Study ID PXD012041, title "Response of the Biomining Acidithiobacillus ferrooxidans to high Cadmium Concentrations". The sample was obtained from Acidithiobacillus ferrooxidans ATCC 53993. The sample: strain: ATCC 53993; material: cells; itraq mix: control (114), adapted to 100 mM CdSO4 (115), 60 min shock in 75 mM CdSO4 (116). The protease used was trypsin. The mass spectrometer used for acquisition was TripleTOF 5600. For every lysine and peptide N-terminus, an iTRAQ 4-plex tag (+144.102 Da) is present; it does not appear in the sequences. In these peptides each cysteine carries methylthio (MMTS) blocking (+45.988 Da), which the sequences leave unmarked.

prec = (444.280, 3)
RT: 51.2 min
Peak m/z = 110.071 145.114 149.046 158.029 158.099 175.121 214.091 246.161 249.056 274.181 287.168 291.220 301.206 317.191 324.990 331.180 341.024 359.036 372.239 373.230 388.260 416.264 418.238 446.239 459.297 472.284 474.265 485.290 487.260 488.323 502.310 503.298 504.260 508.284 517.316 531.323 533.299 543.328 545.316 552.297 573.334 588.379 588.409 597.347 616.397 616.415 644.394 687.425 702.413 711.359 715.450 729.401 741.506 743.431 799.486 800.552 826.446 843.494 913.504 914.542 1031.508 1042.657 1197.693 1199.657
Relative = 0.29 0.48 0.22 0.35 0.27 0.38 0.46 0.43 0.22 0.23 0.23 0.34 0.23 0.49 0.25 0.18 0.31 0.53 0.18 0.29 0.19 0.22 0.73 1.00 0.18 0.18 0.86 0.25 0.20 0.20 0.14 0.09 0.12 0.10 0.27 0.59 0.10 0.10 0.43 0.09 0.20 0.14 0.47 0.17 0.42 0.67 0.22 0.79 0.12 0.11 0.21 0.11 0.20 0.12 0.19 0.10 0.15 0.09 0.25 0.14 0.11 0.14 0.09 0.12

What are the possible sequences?
KAQALLTAAR [confident]

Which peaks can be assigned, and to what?
175.121 = y1, 317.191 = y3, 418.238 = y4, 531.323 = y5, 588.409 = a3, 616.397 = b3, 715.450 = y7, 843.494 = y8, 914.542 = y9

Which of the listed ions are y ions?
y1, y3, y4, y5, y7, y8 and y9.